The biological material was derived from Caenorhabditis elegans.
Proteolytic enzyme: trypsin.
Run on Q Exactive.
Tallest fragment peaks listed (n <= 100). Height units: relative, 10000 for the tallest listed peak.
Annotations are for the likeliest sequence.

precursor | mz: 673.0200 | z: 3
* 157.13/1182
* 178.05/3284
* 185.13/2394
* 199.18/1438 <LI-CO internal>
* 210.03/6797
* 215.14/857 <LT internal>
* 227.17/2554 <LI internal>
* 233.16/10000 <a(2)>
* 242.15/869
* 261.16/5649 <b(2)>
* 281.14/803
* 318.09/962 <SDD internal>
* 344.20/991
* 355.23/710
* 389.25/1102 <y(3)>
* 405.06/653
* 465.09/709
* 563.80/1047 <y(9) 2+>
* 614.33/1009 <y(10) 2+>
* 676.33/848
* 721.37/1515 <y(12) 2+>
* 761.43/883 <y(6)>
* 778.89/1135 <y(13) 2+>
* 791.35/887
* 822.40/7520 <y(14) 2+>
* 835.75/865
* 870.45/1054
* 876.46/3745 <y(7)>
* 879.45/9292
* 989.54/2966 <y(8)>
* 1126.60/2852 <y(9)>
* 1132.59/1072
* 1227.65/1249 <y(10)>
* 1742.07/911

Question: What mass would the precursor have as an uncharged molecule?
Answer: First m/z − 1.00728, then × 3: 2016.038 Da.

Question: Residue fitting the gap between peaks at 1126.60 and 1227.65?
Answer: That is a gap of 101.05, so it matches threonine (T) (residue mass 101.05).

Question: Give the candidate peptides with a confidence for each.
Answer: {"FLISDDVTHIDC(+57.02)LVLTR": 0.99}

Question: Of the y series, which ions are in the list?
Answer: y3, y6, y7, y8, y9, y10, y12, y13 and y14.

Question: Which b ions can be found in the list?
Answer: b2.

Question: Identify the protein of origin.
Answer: Chloride intracellular channel exl-1 (exl-1, O45405), residues 144 to 160.